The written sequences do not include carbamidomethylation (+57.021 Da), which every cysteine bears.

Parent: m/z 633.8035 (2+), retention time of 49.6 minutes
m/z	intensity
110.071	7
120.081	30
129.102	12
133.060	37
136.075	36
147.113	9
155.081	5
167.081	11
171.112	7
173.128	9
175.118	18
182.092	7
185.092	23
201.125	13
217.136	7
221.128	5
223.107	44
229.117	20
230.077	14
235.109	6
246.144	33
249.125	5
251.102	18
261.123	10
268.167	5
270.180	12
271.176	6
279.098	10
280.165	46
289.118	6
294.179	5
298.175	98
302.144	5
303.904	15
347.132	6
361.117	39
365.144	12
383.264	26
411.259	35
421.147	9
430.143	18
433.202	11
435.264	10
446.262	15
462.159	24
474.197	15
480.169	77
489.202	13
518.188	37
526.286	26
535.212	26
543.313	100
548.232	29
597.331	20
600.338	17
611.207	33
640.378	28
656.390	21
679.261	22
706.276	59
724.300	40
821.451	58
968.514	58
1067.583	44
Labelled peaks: [(133.060, "y1"), (136.075, "imm(Y)"), (223.107, "a2"), (229.117, "y2-17"), (246.144, "y2"), (251.102, "b2"), (280.165, "internal LPS-18"), (298.175, "internal LPS"), (347.132, "b3-18"), (361.117, "internal NDM"), (365.144, "b3"), (411.259, "internal LPSI"), (446.262, "y4"), (462.159, "b4-18"), (474.197, "internal NDML"), (480.169, "b4"), (526.286, "y5-17"), (543.313, "y5"), (611.207, "b5"), (656.390, "y6"), (706.276, "b6-18"), (724.300, "b6")]
Top hit: SYNDMLPSILN
P(correct): 99%
Precursor mass error: -3.0 ppm | Intensity explained: 55% | Cleavages seen: 8 of 10 | Protein match: Nascent polypeptide-associated complex subunit beta (PPAR00522_LOCUS12989, A0A6U0WIK2) | Order taken from the database: S1-Y2, S8-I9

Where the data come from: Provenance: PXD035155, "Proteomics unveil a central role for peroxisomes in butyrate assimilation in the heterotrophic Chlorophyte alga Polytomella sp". The sample originates from Polytomella sp. SAG 198.80. Sample conditions: strain: SAG 198.80; material: cells; medium: HBP medium with butyrate (1 gC/L); time: exponential growth phase. Proteolysis: trypsin. What were the spectra measured on? Q Exactive HF.